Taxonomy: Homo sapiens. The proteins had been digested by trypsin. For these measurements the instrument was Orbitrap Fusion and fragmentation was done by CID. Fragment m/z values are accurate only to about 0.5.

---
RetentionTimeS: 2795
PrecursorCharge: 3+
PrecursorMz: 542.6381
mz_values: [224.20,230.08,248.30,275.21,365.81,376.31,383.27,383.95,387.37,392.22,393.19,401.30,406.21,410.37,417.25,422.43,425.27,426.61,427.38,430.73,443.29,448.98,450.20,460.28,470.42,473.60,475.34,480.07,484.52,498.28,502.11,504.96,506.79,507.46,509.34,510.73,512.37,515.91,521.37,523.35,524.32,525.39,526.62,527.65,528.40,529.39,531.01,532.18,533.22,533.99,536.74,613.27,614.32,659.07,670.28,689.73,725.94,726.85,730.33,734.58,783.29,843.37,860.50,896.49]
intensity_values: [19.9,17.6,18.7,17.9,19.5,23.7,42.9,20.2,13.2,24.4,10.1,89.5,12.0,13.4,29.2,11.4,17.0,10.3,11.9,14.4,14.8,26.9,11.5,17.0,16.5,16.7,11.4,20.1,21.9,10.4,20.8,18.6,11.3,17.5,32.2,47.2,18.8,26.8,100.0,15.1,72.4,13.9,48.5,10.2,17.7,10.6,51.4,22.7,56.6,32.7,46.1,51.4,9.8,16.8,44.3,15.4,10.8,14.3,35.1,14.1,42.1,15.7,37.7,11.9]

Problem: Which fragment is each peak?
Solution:
y6^2+	392.22
b6^2+	422.43
y3	425.27
y7^2+	448.98
b2	460.28
y8^2+ or b11^3+	484.52
b7^2+	507.46
p-H2O^3+	536.74
y5	613.27
y5 isotope	614.32
b10^2+	670.28
b5	730.33
y6	783.29
b6	843.37
y7	896.49

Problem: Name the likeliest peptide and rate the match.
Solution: (+229.16)-ETAQAIK(+42.01)GMHIR (99%)

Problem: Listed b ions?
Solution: b2, b5, b6, b7 and b10.

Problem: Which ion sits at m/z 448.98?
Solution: The signal at m/z 448.98 is annotated y7^2+: the last 7 residues (IKGMHIR), charge 2+.

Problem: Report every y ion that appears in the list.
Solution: y3, y5, y6 and y7.

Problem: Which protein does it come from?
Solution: Large ribosomal subunit protein uL22 (RPL17, P18621), residues 31 to 42.